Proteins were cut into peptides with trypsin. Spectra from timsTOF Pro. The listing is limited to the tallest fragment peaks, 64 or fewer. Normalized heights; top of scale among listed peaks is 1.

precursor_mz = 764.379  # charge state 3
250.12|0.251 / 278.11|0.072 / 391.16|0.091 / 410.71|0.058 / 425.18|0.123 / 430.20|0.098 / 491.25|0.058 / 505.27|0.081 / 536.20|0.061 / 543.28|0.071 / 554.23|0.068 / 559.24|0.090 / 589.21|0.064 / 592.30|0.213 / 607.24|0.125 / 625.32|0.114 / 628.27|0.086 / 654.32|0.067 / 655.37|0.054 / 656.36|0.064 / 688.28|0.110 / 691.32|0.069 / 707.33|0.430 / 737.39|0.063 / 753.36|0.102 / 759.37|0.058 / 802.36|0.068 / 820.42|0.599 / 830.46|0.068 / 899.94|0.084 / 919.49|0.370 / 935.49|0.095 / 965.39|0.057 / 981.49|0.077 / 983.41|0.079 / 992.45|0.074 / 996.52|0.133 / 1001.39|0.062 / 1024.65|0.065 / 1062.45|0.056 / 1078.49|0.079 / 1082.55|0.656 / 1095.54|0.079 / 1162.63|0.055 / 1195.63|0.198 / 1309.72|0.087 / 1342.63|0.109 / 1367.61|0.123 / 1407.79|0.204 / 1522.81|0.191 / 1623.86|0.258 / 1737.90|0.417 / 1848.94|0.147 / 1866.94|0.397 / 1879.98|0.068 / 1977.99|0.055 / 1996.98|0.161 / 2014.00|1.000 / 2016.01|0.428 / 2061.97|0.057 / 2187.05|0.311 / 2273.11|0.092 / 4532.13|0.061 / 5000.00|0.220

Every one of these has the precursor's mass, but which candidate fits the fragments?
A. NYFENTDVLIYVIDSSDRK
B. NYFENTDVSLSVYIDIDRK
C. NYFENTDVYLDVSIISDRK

NYFENTDVLIYVIDSSDRK, listed as A.

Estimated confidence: 99%
Fragment ions:
y4: 505.27
y5: 592.30
y6: 707.33
y7: 820.42
y7(2+): 410.71
y8: 919.49
y9: 1082.55
y10: 1195.63
y12: 1407.79
y13: 1522.81
y14: 1623.86
y15: 1737.90
y16: 1866.94
y17: 2014.00
b2: 278.11
b3: 425.18
b4: 554.23
b8: 983.41
y16-18: 1848.94
y17-17: 1996.98
b8-18: 965.39
b9-18: 1078.49
a2: 250.12
internal FEN: 391.16
internal YVID: 491.25